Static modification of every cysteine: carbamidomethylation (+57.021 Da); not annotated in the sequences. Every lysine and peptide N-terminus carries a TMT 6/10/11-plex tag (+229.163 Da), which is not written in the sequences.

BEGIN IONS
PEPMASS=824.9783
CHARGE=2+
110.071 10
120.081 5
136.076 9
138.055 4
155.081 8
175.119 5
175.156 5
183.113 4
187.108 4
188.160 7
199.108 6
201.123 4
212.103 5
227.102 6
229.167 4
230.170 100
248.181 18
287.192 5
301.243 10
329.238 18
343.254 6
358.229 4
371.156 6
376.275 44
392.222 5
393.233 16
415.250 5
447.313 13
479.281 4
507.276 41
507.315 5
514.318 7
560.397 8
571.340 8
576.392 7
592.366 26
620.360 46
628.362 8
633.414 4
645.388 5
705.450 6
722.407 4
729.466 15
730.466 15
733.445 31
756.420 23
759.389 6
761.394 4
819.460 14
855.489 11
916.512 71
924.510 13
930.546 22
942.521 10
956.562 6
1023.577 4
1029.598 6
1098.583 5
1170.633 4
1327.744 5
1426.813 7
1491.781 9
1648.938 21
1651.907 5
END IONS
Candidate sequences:
* YNILPPTNMK, probability 99%
Modifications: only the fixed ones
Precursor error: -0.2 ppm
Explained intensity: 54%
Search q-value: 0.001
Peaks accounted for: 136.076 -> immonium Y; 230.170 -> cleaved tag; 376.275 -> y1; 393.233 -> b1; 479.281 -> a2; 507.276 -> b2; 507.315 -> y2; 592.366 -> a3; 620.360 -> b3; 705.450 -> a4; 722.407 -> y4; 733.445 -> b4; 819.460 -> y5; 916.512 -> y6; 1029.598 -> y7; 1648.938 -> p

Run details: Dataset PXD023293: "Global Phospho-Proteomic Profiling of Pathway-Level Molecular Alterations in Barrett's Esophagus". Sample source (organism): Homo sapiens. Recorded for this sample: material: esophageal biopsy; multiplexed: Barrett's esophagus, paired adjacent normal and non-Barrett's control biopsies. Peptides were produced with trypsin as the protease. The mass spectrometer was Q Exactive HF-X. Charge deconvolution was applied to those fragments whose charge was readable.